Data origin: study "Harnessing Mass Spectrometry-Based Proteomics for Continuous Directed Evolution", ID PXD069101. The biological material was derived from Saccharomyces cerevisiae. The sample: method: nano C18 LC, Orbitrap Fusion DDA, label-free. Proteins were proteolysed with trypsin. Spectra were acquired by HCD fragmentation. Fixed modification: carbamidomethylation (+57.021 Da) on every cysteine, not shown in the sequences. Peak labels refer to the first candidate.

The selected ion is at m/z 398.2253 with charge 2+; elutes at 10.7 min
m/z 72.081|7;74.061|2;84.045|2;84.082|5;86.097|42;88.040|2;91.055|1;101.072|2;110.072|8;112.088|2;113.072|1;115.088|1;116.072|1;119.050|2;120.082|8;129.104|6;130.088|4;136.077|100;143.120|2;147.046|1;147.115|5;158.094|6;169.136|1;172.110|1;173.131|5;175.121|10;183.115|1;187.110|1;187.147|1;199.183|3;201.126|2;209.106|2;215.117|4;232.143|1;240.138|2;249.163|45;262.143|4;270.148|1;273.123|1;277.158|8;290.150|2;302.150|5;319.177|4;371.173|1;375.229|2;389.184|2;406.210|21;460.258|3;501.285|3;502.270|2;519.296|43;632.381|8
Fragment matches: 175.121: y1 +R | 232.143: y2 +G | 319.177: y3 +S | 406.210: y4 +S | 519.296: y5 +L | 632.381: y6 +L | 277.158: b2 +YL | 158.094: y1-NH3 | 215.117: y2-NH3 | 302.150: y3-NH3 | 389.184: y4-NH3 | 501.285: y5-H2O | 502.270: y5-NH3 | 249.163: a2 | 173.131: internal LS-CO | 183.115: internal LS-H2O | 201.126: internal LS | 86.097: imm L/I | 112.088: imm R-NH3 | 136.077: imm Y
Candidate: YLLSSGR
Posterior probability: 99%
Elemental formula: C35H58N10O11 | Precursor error: +9.3 ppm | Matched intensity: 78% | Backbone bonds with an ion: 6 of 6 | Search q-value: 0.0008 | Protein: Adenosylhomocysteinase (SAH1, P39954) | Protein positions: 331-337 | Organism: Saccharomyces cerevisiae | Neutral mass: 794.436 Da